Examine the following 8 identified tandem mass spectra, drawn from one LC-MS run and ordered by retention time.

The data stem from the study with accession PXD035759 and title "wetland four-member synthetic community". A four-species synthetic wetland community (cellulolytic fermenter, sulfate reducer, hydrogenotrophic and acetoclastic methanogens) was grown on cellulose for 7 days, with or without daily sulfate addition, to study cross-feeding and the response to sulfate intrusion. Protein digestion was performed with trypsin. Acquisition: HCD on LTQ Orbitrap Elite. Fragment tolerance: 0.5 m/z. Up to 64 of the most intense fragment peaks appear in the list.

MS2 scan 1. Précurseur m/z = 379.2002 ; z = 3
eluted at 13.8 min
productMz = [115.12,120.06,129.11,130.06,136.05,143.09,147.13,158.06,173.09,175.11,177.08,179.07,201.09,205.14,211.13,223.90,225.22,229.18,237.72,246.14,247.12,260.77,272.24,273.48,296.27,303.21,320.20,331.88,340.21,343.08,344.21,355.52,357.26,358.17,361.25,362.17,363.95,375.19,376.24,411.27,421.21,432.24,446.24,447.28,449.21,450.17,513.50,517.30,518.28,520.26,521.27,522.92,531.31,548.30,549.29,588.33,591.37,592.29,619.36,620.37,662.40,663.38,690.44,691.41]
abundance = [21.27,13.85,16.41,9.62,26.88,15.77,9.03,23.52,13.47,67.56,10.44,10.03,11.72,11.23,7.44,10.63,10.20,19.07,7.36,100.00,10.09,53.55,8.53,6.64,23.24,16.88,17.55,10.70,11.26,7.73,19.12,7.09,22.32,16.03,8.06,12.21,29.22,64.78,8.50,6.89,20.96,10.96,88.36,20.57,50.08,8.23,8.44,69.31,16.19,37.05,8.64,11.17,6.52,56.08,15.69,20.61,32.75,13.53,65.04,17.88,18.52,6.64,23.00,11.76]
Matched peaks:
* 175.11 = y1
* 246.14 = y2
* 375.19 = y3
* 446.24 = y4
* 517.30 = y5
* 588.33 = y6
* 344.21 = y7(2+)
* 320.20 = b2
* 449.21 = b3
* 225.22 = b3(2+)
* 548.30 = b4
* 619.36 = b5
* 690.44 = b6
* 158.06 = y1-NH3
* 229.18 = y2-NH3
* 432.24 = b3-NH3
* 531.31 = b4-NH3
* 421.21 = a3
* 136.05 = imm Y
* 376.24 = y3 13C
* 447.28 = y4 13C
* 450.17 = b3 13C
* 518.28 = y5 13C
* 549.29 = b4 13C
* 620.37 = b5 13C
* 691.41 = b6 13C
Likeliest peptide: YREVAAAEAR
Estimated confidence: very strong
Other possibilities: n/a

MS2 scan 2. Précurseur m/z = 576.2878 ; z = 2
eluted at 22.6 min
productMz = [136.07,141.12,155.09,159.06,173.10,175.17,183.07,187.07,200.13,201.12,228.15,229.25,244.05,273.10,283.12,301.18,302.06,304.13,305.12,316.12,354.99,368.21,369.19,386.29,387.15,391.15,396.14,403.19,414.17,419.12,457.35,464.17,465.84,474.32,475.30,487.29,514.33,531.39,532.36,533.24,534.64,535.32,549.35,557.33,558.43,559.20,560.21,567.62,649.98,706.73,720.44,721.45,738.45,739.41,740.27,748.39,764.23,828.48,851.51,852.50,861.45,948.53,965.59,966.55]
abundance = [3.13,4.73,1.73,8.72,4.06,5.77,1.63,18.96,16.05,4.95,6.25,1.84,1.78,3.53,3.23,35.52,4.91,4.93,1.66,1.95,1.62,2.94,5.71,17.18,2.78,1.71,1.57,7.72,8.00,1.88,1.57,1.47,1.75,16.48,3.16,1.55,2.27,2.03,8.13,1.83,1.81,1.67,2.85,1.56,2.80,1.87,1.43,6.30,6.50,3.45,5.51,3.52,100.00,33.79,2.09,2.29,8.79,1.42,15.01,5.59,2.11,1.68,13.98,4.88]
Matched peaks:
* 175.17 = y1
* 304.13 = y2
* 403.19 = y3
* 474.32 = y4
* 738.45 = y6
* 851.51 = y7
* 965.59 = y8
* 187.07 = b2
* 301.18 = b3
* 414.17 = b4
* 558.43 = y5-NH3
* 720.44 = y6-H2O
* 283.12 = b3-H2O
* 159.06 = a2
* 273.10 = a3
* 549.35 = a5
* 386.29 = a4 or y3-NH3
* 136.07 = imm Y
* 475.30 = y4 13C
* 739.41 = y6 13C
* 852.50 = y7 13C
* 966.55 = y8 13C
Likeliest peptide: GENIYTAVER
Estimated confidence: very strong
Other possibilities: n/a

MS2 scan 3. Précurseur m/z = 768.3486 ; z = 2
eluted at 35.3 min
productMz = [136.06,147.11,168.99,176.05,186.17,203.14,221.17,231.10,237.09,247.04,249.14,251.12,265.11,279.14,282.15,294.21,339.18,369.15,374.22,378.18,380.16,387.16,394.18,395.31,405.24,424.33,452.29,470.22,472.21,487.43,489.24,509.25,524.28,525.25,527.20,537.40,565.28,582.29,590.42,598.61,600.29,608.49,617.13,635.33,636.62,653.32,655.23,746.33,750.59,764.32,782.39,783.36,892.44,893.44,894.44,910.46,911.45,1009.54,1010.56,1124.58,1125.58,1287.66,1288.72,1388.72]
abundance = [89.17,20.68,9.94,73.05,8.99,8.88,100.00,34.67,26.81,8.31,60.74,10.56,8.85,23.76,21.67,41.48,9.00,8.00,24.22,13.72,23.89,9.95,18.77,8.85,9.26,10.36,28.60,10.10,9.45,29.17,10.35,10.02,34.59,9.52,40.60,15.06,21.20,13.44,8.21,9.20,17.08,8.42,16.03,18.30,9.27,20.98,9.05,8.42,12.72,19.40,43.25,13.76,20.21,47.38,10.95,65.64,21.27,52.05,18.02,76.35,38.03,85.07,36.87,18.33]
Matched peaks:
* 147.11 = y1
* 294.21 = y2
* 524.28 = y4
* 653.32 = y5
* 782.39 = y6
* 910.46 = y7
* 1009.54 = y8
* 1124.58 = y9
* 1287.66 = y10
* 1388.72 = y11
* 249.14 = b2
* 527.20 = b4
* 405.24 = y3-H2O
* 892.44 = y7-H2O
* 893.44 = y7-NH3
* 231.10 = b2-H2O
* 394.18 = b3-H2O
* 509.25 = b4-H2O
* 221.17 = a2
* 635.33 = y5-H2O or y10-H2O(2+)
* 136.06 = imm Y
* 525.25 = y4 13C
* 783.36 = y6 13C
* 894.44 = y7-NH3 13C
* 911.45 = y7 13C
* 1010.56 = y8 13C
* 1125.58 = y9 13C
* 1288.72 = y10 13C
Likeliest peptide: FTYDVQEETEFK
Estimated confidence: very strong
Other possibilities: n/a

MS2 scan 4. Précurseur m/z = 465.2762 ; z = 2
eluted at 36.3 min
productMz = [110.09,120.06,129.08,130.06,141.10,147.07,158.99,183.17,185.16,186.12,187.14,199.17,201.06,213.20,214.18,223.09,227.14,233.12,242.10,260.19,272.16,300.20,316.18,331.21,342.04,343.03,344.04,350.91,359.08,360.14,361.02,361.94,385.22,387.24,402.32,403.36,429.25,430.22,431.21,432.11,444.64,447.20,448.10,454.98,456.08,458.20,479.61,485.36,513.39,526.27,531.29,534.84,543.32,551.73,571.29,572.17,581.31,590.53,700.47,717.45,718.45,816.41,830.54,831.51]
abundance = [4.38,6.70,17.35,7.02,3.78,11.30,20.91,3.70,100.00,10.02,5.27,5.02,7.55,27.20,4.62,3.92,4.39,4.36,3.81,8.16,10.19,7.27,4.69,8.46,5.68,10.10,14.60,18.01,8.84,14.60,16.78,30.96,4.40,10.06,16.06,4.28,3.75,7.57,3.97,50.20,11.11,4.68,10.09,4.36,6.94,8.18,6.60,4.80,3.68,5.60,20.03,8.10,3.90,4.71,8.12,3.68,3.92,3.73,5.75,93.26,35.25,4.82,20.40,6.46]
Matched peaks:
* 147.07 = y1
* 260.19 = y2
* 331.21 = y3
* 402.32 = y4
* 531.29 = y5
* 717.45 = y6
* 830.54 = y7
* 213.20 = b2
* 129.08 = y1-H2O
* 385.22 = y4-NH3
* 513.39 = y5-H2O
* 700.47 = y6-NH3
* 581.31 = b5-H2O
* 185.16 = a2
* 158.99 = imm W
* 403.36 = y4 13C
* 718.45 = y6 13C
* 831.51 = y7 13C
Likeliest peptide: VLWEAALK
Estimated confidence: very strong
Other possibilities: n/a

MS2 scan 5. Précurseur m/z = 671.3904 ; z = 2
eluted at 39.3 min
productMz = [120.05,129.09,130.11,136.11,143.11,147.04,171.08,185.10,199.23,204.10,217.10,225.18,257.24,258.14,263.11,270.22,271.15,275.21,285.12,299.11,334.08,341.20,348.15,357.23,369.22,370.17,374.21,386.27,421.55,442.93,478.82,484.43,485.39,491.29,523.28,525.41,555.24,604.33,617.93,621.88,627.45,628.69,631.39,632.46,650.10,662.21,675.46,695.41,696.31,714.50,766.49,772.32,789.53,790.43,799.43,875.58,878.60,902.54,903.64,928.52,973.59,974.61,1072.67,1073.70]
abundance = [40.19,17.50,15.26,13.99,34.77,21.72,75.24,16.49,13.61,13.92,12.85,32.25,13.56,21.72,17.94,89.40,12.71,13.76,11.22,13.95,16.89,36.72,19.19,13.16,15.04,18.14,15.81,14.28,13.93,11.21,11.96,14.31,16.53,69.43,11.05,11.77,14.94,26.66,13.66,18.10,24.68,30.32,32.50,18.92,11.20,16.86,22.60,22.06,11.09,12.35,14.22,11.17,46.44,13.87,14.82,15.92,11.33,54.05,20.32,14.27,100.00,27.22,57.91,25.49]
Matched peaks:
* 147.04 = y1
* 275.21 = y2
* 491.29 = y4
* 604.33 = y5
* 675.46 = y6
* 789.53 = y7
* 902.54 = y8
* 973.59 = y9
* 1072.67 = y10
* 171.08 = b2
* 270.22 = b3
* 369.22 = b4
* 257.24 = y2-H2O
* 258.14 = y2-NH3
* 143.11 = a2
* 525.41 = a6
* 386.27 = y3-H2O or y7-H2O(2+)
* 790.43 = y7 13C
* 903.64 = y8 13C
* 974.61 = y9 13C
* 1073.70 = y10 13C
Likeliest peptide: GLVVALNAISEQK
Estimated confidence: very strong
Other possibilities: n/a

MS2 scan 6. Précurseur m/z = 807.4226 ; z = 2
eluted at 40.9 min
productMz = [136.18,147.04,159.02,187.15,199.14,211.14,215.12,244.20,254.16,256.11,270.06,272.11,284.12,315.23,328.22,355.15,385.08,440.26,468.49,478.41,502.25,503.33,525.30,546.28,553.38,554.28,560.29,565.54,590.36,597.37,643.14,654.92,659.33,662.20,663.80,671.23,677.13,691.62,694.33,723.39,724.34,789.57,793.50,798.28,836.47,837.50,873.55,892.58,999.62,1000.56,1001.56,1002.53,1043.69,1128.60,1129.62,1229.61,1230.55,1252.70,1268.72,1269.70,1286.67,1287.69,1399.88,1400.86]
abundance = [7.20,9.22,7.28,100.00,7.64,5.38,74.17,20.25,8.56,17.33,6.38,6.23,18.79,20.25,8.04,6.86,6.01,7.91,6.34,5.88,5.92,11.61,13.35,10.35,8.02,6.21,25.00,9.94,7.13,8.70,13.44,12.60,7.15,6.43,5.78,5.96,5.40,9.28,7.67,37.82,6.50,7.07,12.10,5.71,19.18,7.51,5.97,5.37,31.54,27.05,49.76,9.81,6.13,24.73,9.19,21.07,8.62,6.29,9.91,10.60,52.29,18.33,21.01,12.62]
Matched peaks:
* 147.04 = y1
* 244.20 = y2
* 503.33 = y5
* 560.29 = y6
* 723.39 = y7
* 836.47 = y8
* 999.62 = y9
* 1128.60 = y10
* 1229.61 = y11
* 1286.67 = y12
* 1399.88 = y13
* 215.12 = b2
* 328.22 = b3
* 1269.70 = b12
* 1268.72 = y12-H2O
* 691.62 = y13-H2O(2+)
* 597.37 = b6-H2O
* 873.55 = b8-H2O
* 187.15 = a2
* 136.18 = imm Y
* 724.34 = y7 13C
* 837.50 = y8 13C
* 1129.62 = y10 13C
* 1230.55 = y11 13C
* 1287.69 = y12 13C
* 1400.86 = y13 13C
Likeliest peptide: TLLGTEYLYGGTTPK
Estimated confidence: very strong
Other possibilities: n/a

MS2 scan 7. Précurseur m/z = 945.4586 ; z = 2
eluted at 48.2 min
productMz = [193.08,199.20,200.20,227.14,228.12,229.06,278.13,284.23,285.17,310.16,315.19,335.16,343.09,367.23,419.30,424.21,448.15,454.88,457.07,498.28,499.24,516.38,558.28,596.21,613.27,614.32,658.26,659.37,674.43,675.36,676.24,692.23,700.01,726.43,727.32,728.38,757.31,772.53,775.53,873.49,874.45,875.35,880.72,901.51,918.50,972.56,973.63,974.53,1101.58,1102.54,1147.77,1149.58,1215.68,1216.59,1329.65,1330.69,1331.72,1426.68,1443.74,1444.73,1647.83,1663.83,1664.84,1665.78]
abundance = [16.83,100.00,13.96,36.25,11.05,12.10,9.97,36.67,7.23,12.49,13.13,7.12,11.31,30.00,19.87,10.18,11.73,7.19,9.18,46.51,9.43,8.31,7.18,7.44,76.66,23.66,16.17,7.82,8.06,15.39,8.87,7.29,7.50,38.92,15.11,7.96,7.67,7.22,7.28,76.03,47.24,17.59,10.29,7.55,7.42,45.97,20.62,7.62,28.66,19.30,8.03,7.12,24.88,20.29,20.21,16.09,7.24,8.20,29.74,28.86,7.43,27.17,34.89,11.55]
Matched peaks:
* 310.16 = y2
* 367.23 = y3
* 498.28 = y4
* 613.27 = y5
* 726.43 = y6
* 873.49 = y7
* 972.56 = y8
* 1101.58 = y9
* 1215.68 = y10
* 1329.65 = y11
* 1443.74 = y12
* 1663.83 = y14
* 227.14 = b2
* 284.23 = b3
* 675.36 = b6
* 918.50 = b8
* 596.21 = y5-NH3
* 1426.68 = y12-NH3
* 658.26 = b6-NH3
* 772.53 = b7-NH3
* 901.51 = b8-NH3
* 199.20 = a2
* 419.30 = a4
* 499.24 = y4 13C
* 614.32 = y5 13C
* 659.37 = b6-NH3 13C
* 676.24 = b6 13C
* 727.32 = y6 13C
* 874.45 = y7 13C
* 973.63 = y8 13C
* 1102.54 = y9 13C
* 1216.59 = y10 13C
* 1330.69 = y11 13C
* 1444.73 = y12 13C
* 1664.84 = y14 13C
Likeliest peptide: IIGYNNNEVFIDMGYK
Estimated confidence: very strong
Other possibilities: n/a

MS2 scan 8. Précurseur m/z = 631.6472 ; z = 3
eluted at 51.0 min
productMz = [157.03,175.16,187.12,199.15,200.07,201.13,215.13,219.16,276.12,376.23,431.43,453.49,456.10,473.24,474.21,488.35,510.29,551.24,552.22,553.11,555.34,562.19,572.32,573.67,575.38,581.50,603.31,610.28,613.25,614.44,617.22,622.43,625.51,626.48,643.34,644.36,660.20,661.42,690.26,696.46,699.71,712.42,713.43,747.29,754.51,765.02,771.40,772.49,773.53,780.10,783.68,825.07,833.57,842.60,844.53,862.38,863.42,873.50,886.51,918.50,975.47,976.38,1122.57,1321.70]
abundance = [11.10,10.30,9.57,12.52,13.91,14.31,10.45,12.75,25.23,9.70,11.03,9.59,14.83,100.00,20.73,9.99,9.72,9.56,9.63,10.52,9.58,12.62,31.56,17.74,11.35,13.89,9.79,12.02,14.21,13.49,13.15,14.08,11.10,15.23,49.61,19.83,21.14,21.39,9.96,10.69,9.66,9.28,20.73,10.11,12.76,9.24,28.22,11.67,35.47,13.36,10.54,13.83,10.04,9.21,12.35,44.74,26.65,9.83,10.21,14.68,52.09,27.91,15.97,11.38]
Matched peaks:
* 175.16 = y1
* 376.23 = y3
* 473.24 = y4
* 572.32 = y5
* 643.34 = y6
* 771.40 = y7
* 918.50 = y8
* 690.26 = b5
* 747.29 = b6
* 862.38 = b7
* 975.47 = b8
* 488.35 = b8(2+)
* 1122.57 = b9
* 1321.70 = b11
* 661.42 = b11(2+)
* 555.34 = y5-NH3
* 474.21 = y4 13C
* 644.36 = y6 13C
* 772.49 = y7 13C
* 863.42 = b7 13C
* 976.38 = b8 13C
Likeliest peptide: HYIFEGDIFQAVPSNR
Estimated confidence: very strong
Other possibilities: n/a